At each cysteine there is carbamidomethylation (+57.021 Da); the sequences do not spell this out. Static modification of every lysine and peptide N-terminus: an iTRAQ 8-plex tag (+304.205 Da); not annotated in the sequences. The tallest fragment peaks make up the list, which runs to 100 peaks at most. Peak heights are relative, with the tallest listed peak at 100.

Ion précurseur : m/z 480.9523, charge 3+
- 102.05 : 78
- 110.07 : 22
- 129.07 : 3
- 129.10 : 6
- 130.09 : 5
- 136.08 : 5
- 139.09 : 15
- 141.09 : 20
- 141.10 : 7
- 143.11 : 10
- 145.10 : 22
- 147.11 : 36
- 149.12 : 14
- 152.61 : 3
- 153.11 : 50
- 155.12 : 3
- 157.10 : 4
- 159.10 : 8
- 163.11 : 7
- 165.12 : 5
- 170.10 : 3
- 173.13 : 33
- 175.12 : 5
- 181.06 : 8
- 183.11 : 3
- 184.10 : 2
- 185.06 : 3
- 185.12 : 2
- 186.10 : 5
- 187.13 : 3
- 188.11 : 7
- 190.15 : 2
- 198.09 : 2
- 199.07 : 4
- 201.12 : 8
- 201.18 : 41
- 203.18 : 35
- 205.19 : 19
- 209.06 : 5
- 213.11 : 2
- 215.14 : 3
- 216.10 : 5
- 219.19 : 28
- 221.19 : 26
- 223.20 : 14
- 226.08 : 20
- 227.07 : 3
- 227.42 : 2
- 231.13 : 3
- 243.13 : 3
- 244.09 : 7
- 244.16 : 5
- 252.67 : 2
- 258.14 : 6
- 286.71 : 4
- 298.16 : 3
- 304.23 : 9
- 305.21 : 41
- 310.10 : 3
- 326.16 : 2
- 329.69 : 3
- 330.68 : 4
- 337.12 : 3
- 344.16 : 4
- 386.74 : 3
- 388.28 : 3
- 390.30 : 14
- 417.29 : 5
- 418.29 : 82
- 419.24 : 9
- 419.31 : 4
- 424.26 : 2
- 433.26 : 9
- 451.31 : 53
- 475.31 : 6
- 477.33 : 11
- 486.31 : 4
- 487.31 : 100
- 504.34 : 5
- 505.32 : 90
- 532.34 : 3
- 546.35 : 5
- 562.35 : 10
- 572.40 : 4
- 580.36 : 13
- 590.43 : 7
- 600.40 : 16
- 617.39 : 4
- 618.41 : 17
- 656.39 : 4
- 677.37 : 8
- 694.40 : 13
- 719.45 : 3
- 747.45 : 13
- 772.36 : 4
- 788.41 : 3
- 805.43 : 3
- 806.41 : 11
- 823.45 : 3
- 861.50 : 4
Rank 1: ISIENEK
Confidence in the match: toss-up, 50%
Lower-ranked matches: LSLENEK - toss-up, 50%
The sequence fits with Ile and with Leu.
Fragment assignments (first sequence): 451.31 y1+ | 580.36 y2+ | 694.40 y3+ | 823.45 y4+ | 418.29 b1+ | 505.32 b2+ | 618.41 b3+ | 747.45 b4+ | 861.50 b5+ | 562.35 y2-H2O+ | 677.37 y3-NH3+ | 805.43 y4-H2O+ | 806.41 y4-NH3+ | 487.31 b2-H2O+ | 600.40 b3-H2O+ | 390.30 a1+ | 477.33 a2+ | 719.45 a4+ | 102.05 immonium E | 305.21 intact tag

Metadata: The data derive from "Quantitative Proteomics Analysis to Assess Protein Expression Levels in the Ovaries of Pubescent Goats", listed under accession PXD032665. Sampled organism(s): Capra hircus. Experimental condition: strain: Anhui white goat; material: ovary; itraq mix: prepubertal and pubertal ovaries. Proteins were digested with trypsin. Instrument for these spectra: Q Exactive HF.